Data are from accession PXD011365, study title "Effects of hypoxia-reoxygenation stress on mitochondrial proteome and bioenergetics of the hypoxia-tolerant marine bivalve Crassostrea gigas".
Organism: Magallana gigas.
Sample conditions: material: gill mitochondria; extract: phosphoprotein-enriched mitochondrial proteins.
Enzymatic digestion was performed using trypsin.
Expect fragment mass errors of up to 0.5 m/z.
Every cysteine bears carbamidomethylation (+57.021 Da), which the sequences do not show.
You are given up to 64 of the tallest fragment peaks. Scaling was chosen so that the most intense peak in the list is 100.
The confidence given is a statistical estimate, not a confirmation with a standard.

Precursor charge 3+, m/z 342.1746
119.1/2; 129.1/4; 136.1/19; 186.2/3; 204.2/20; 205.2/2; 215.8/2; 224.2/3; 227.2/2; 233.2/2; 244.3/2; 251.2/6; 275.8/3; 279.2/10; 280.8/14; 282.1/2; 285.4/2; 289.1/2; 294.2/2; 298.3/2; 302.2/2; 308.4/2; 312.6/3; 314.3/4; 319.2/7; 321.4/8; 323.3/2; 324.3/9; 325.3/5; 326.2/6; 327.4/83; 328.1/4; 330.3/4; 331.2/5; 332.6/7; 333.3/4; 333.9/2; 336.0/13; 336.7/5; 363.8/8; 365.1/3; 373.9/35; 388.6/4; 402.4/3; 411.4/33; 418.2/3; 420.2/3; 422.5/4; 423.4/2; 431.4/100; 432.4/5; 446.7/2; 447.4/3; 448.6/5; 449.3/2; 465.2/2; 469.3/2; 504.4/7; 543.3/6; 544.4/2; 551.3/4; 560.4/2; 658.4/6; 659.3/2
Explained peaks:
imm Y	136.1
y2	204.2
a2	251.2
b2	279.2
y5 2+ or b4-H2O 2+	280.8
y3	319.2
y6 2+	373.9
b6 2+	411.4
y7 2+	431.4
y4	447.4
b3	465.2
Candidate: YDWLKDGK (99%)
Modifications: none
Monoisotopic mass: 1023.5025 Da
Share of listed intensity explained: 47%
Backbone bonds with an ion: 6 of 7
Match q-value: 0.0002
Measured neutral mass: 1023.502 Da
Residues whose order the peaks leave open: G7-K8